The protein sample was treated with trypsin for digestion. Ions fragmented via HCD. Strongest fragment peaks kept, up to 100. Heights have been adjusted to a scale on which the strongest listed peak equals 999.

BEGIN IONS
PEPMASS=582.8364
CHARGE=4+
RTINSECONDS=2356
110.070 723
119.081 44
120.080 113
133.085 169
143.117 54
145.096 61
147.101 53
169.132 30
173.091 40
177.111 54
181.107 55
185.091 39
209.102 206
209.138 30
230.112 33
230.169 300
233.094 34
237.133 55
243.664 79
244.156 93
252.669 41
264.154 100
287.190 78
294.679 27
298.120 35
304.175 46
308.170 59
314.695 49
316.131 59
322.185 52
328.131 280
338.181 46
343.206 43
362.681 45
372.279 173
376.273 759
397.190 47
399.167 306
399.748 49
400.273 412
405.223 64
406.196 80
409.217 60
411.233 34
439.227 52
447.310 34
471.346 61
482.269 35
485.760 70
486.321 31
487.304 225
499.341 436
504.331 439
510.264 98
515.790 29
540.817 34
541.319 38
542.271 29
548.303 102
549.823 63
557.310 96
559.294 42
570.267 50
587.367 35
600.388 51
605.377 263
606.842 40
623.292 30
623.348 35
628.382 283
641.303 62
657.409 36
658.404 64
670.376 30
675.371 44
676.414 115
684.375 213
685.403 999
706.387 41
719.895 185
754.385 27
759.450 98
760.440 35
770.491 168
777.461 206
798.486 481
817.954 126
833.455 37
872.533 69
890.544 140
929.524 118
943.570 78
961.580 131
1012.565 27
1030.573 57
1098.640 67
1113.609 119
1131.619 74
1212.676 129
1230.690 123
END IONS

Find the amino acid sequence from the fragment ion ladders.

The precursor at m/z 582.8364, charge 4+, has a neutral mass of 2327.316 Da.

y-ion series, C-terminus onward, starting at 19.018 (water plus a proton):
y1 376.273: +357.255 = K(+229.16)
y2 504.331: +128.058 = Q
y3 605.377: +101.046 = T
y4 676.414: +71.037 = A
y5 777.461: +101.047 = T
y6 890.544: +113.083 = L/I
y7 961.580: +71.036 = A
y8 1098.640: +137.060 = H
From: last y ion; to: whole peptide (MH+); difference: 1229.68 = an open gap

b series, N-terminal residue first, counted from a proton (1.007):
b1 287.190: +286.183 = G with the terminal +229.16
b2 400.273: +113.083 = L/I
b3 499.341: +99.068 = V
b4 628.382: +129.041 = E
b5 685.403: +57.021 = G
b6 798.486: +113.083 = L/I
b7 929.524: +131.038 = M
b8 1030.573: +101.049 = T
b9 1131.619: +101.046 = T
b10 1230.690: +99.071 = V

The match is [+229.1629]-GIVEGLMTTVHAITATQK[+229.1629] (calculated mass 2327.329 Da). Note that the steps do not separate L from I.

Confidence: high, 99%
Fragment ions: {"110.070": "imm H", "145.096": "int(TA-28)", "173.091": "int(TA)", "181.107": "int(HA-28)", "209.102": "int(HA)", "209.138": "int(VH-28)", "230.112": "int(TQ)", "230.169": "cleaved tag", "233.094": "int(MT)", "237.133": "int(VH)", "244.156": "y2-17^2", "252.669": "y2^2", "287.190": "b1", "294.679": "y3-17^2", "308.170": "int(VHA)", "322.185": "int(HAI)", "338.181": "int(TVH)", "372.279": "a2", "376.273": "y1", "400.273": "b2", "409.217": "int(TVHA)", "439.227": "int(TTVH)", "471.346": "a3", "486.321": "y2-18", "487.304": "y2-17", "499.341": "b3", "504.331": "y2", "540.817": "y8-18^2", "541.319": "y8-18^2 M+1", "549.823": "y8^2", "587.367": "y3-18", "600.388": "a4", "605.377": "y3", "628.382": "b4", "657.409": "a5", "658.404": "y4-18", "675.371": "b11-18^2", "676.414": "y4", "684.375": "b11^2", "685.403": "b5", "719.895": "b12^2", "759.450": "y5-18", "760.440": "y5-17", "770.491": "a6", "777.461": "y5", "798.486": "b6", "817.954": "b14-18^2", "872.533": "y6-18", "890.544": "y6", "929.524": "b7", "943.570": "y7-18", "961.580": "y7", "1012.565": "b8-18", "1030.573": "b8", "1098.640": "y8", "1113.609": "b9-18", "1131.619": "b9", "1212.676": "b10-18", "1230.690": "b10"}